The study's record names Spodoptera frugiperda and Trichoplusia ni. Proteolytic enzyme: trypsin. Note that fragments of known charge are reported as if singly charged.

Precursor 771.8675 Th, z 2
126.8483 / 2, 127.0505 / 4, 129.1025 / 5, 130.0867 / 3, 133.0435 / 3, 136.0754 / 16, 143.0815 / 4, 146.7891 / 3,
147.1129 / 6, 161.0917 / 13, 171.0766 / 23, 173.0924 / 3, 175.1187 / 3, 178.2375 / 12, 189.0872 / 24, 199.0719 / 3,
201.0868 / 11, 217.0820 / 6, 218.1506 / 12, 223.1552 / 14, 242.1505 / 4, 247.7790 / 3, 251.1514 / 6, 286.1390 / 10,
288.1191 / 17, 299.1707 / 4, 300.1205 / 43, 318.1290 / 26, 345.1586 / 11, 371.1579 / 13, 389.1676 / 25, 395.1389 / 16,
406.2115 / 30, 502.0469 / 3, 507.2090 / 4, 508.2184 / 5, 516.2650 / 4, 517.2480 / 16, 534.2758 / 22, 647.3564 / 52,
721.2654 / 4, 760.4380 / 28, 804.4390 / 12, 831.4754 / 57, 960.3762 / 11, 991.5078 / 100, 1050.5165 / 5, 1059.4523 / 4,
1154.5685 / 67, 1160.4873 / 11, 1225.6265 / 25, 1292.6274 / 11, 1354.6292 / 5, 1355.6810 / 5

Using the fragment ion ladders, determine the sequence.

The precursor ion at m/z 771.8675 carries charge 2+, so its neutral mass is 1541.720 Da.

y fragments, read from the C-terminus, starting with one water and one proton (19.018):
y1 147.1129: +128.0951 = K
y2 218.1506: +71.0377 = A
y4 406.2115: +188.0609 = maybe G + M, or S + T; order not shown
y5 534.2758: +128.0643 = Q
y6 647.3564: +113.0806 = L/I
y7 760.4380: +113.0816 = L/I
y8 831.4754: +71.0374 = A
y9 991.5078: +160.0324 = C(+57.02)
y10 1154.5685: +163.0607 = Y
MH+ minus the last y ion: 388.16 = unidentified residues

The b-ion series, read from the N-terminus, with a start of 1.007 (one proton):
b2 189.0872: +188.0799 = maybe G + M, or S + T; order not shown
b3 318.1290: +129.0418 = E
b4 389.1676: +71.0386 = A

Sequence with mass gaps: <188.0799>EAYC[Carbamidomethyl]ALLQ<188.0609>AK. Mass does not tell L from I, so L stands for either.

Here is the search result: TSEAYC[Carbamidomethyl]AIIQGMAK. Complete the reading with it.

TS accounts for the 188.0799 gap (calc. 188.080).
GM accounts for the 188.0609 gap (calc. 188.062).
Peptide mass: 1541.722 Da (calculated).

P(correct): 99%
Matched peaks: {"129.10": "y1-H2O", "130.09": "y1-NH3", "133.04": "imm C(cam)", "136.08": "imm Y", "147.11": "y1", "161.09": "a2", "171.08": "b2-H2O", "173.09": "internal-EA-CO", "189.09": "b2", "199.07": "internal-SE-H2O", "201.09": "internal-EA", "217.08": "internal-SE", "218.15": "y2", "242.15": "internal-IQ", "288.12": "internal-SEA", "299.17": "internal-IQG", "300.12": "b3-H2O", "318.13": "b3", "345.16": "internal-C[Carbamidomethyl]AI", "371.16": "b4-H2O", "389.17": "b4", "395.14": "internal-AYC[Carbamidomethyl]", "406.21": "y4", "517.25": "y5-NH3", "534.28": "y5", "647.36": "y6", "760.44": "y7", "831.48": "y8", "991.51": "y9", "1154.57": "y10"}